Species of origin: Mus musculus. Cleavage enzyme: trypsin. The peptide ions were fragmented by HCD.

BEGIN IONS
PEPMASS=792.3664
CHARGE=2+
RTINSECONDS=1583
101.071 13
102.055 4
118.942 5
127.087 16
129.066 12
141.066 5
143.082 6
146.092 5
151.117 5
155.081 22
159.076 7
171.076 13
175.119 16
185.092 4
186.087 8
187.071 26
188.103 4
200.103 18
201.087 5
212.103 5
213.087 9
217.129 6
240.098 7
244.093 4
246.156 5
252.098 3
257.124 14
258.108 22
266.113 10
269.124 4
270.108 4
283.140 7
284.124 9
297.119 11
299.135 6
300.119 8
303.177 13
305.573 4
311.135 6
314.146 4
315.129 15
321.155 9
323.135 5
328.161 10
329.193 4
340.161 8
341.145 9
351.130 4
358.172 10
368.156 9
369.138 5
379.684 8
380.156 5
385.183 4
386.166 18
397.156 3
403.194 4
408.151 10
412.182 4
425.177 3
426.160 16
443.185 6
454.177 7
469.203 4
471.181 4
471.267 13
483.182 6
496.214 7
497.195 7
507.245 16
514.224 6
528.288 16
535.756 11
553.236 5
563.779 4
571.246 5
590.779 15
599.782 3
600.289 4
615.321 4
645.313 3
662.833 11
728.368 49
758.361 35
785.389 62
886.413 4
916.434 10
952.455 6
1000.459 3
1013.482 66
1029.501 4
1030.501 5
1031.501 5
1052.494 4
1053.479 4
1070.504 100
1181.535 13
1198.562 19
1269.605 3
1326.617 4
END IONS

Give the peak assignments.
175.12 (y1) | 246.16 (y2) | 303.18 (y3) | 471.27 (y5) | 528.29 (y6) | 615.32 (y7) | 728.37 (y8) | 785.39 (y9) | 916.43 (y10) | 1013.48 (y11) | 507.25 (y11^2) | 1070.50 (y12) | 535.76 (y12^2) | 1198.56 (y13) | 599.78 (y13^2) | 1269.61 (y14) | 1326.62 (y15) | 187.07 (b2) | 258.11 (b3) | 315.13 (b4) | 386.17 (b5) | 514.22 (b6) | 571.25 (b7) | 1052.49 (y12-H2O) | 1053.48 (y12-NH3) | 1181.54 (y13-NH3) | 590.78 (y13-H2O^2) | 240.10 (b3-H2O) | 297.12 (b4-H2O) | 368.16 (b5-H2O) | 496.21 (b6-H2O) | 497.20 (b6-NH3) | 553.24 (b7-H2O) | 159.08 (a2) | 358.17 (a5) | 127.09 (internal GP-CO) | 129.07 (internal AG) | 143.08 (internal GP(ox)-CO) | 155.08 (internal GP) | 171.08 (internal GP(ox)) | 186.09 (internal QG) | 200.10 (internal AQ) | 201.09 (internal EA) | 257.12 (internal GAQ) | 283.14 (internal QGP) | 314.15 (internal GAQG) | 328.16 (internal AGAQ) | 101.07 (imm(Q)) | 102.06 (imm(E)) | 600.29 (y13^2 isotope)

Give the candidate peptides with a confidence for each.
- GEAGAQGPMGP(ox)SGPAGAR, 98%

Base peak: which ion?
The peak at m/z 1070.504 belongs to y12, i.e. the last 12 residues (GPMGPSGPAGAR), charge 1+.

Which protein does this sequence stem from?
Collagen alpha-1(II) chain (Col2a1, P28481), residues 1089 to 1106.

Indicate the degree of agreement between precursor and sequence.
Theoretical m/z = 792.3652, thus error = +1.5 ppm.